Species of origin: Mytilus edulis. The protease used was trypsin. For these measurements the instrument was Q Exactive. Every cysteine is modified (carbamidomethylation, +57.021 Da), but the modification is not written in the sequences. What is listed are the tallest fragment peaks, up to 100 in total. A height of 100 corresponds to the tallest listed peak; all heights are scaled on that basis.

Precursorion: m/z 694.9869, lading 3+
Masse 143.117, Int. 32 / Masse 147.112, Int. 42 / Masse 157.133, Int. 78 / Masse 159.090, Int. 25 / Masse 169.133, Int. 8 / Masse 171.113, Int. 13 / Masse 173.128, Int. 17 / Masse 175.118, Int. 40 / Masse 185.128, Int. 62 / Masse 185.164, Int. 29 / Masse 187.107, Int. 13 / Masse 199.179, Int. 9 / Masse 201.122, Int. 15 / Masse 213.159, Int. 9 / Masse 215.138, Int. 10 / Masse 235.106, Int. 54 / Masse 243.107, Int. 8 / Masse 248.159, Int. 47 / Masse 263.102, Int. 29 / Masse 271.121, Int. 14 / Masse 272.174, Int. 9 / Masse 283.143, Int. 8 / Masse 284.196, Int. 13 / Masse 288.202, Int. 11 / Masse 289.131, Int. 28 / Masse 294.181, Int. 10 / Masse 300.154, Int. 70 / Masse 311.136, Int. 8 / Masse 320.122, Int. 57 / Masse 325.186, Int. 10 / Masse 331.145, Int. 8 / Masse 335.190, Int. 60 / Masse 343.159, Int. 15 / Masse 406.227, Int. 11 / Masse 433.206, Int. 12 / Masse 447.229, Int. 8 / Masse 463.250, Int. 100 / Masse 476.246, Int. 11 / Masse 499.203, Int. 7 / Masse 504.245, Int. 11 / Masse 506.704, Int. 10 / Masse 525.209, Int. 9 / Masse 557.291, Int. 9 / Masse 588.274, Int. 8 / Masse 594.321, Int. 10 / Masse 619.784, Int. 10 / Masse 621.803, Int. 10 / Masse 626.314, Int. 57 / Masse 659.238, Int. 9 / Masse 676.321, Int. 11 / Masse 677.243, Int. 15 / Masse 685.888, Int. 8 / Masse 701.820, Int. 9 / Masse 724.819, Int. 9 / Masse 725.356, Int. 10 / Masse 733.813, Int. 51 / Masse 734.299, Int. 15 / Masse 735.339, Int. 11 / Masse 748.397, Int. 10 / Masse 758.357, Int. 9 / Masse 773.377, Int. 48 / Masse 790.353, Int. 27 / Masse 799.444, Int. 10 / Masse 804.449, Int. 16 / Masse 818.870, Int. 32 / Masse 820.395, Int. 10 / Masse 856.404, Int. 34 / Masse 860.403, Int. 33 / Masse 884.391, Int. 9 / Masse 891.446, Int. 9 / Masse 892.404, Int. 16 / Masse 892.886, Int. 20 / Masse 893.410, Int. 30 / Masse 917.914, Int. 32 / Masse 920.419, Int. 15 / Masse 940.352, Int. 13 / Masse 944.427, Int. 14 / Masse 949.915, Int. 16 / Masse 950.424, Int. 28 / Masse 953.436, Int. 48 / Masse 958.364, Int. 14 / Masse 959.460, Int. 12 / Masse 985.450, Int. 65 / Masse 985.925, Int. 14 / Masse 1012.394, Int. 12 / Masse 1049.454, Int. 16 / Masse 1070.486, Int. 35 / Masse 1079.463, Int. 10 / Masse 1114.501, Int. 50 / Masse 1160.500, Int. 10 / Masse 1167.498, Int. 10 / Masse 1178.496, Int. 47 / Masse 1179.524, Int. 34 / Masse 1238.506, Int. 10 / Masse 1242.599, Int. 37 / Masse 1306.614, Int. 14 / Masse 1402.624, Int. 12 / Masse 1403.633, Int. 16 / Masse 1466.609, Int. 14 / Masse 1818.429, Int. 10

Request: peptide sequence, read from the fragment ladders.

Since the precursor at m/z 694.9869 has charge 3+, its neutral mass is 2081.939 Da.

y ions in order from the C-terminus, measured from water plus a proton (19.018):
y1 147.112: +128.094 = K
y2 248.159: +101.047 = T
y3 335.190: +87.031 = S
y4 406.227: +71.037 = A
y5 463.250: +57.023 = G
y6 626.314: +163.064 = Y
y7 773.377: +147.063 = F
y8 920.419: +147.042 = M(+15.99)
y9 1049.454: +129.035 = E
y10 1178.496: +129.042 = E
y12 1466.609: +288.113 = a mass that would fit C(+57.02) + K
End of the y ladder to MH+: 616.34 = a gap (residues unknown)

For the b series, read from the N-terminus and start from a proton (1.007):
b2 185.128: +184.121 = a mass that would fit A + L/I
b3 300.154: +115.026 = D
b4 447.229: +147.075 = F
b5 504.245: +57.016 = G

Across the two ladders, b 504.245 to the complement of y 1466.609: 113.10 = L/I

These singly charged ions give only part of the sequence: {184.121}DFGL{288.113}EEM(ox)FYGASTK. Read L as L or I.

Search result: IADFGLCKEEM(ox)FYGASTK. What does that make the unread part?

The gap of 184.121 is IA, calculated 184.121.
The gap of 288.113 is C(cam)K, calculated 288.126.
The whole peptide comes to 2081.944 Da, against 2081.939 measured.

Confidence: 99%
Fragment assignments: 143.117 -> int(GL-CO) | 147.112 -> y(1) | 157.133 -> a(2) | 171.113 -> int(GL) | 185.128 -> b(2) | 235.106 -> int(DF-CO) | 248.159 -> y(2) | 263.102 -> int(DF) | 283.143 -> int(FY-CO) | 289.131 -> int(CK) | 300.154 -> b(3) | 311.136 -> int(FY) | 320.122 -> int(DFG) | 331.145 -> int(GLC) | 335.190 -> y(3) | 406.227 -> y(4) | 433.206 -> int(DFGL) | 447.229 -> b(4) | 463.250 -> y(5) | 476.246 -> a(5) | 504.245 -> b(5) | 626.314 -> y(6) | 701.820 -> y(12)-CH4SO²⁺ | 724.819 -> y(12)-H2O²⁺ | 733.813 -> y(12)²⁺ | 758.357 -> y(13)-CH4SO²⁺ | 773.377 -> y(7) | 790.353 -> y(13)²⁺ | 818.870 -> y(14)²⁺ | 860.403 -> y(15)-CH4SO²⁺ | 892.404 -> y(15)²⁺ | 917.914 -> y(16)-CH4SO²⁺ | 920.419 -> y(8) | 949.915 -> y(16)²⁺ | 950.424 -> y(16)²⁺ isotope | 953.436 -> y(17)-CH4SO²⁺ | 985.450 -> y(17)²⁺ | 1049.454 -> y(9) | 1114.501 -> y(10)-CH4SO | 1160.500 -> y(10)-H2O | 1178.496 -> y(10) | 1242.599 -> y(11)-CH4SO | 1306.614 -> y(11) | 1402.624 -> y(12)-CH4SO | 1403.633 -> y(12)-CH4SO isotope | 1466.609 -> y(12)